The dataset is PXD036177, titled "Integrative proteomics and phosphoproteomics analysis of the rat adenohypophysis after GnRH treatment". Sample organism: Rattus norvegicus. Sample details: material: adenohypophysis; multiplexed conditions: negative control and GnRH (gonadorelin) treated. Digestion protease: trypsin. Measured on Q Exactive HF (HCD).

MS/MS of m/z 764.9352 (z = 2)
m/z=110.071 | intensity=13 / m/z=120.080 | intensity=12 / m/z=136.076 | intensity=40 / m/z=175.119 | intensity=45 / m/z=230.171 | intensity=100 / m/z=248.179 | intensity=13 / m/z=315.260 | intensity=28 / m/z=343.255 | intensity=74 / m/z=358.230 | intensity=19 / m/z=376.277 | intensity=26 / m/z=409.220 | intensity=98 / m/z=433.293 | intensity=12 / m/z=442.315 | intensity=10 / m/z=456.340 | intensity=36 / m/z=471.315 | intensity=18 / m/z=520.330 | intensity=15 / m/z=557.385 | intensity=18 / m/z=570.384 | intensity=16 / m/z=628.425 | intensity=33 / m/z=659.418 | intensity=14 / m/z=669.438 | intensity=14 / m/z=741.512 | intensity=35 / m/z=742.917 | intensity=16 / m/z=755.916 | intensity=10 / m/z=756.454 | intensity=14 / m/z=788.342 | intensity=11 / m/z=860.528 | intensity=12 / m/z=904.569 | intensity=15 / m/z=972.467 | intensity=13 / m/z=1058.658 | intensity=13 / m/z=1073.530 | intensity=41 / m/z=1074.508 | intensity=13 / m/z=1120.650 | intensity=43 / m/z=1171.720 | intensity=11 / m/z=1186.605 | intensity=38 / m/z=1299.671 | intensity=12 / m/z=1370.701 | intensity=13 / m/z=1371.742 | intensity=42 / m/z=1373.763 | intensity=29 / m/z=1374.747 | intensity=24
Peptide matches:
#1 [+229.1629]-LITAIYTDYAR | almost certain, 99%
Measured neutral mass: 1527.856 Da | Order taken from the database: T7-D8, Y9-A10
Marked peaks: y1 175.119; y3 409.220; y9 1073.530; y10 1186.605; b1 343.255; b2 456.340; b3 557.385; b4 628.425; b5 741.512; b6 904.569; b8 1120.650; a1 315.260; immonium Y 136.076; whole tag 230.171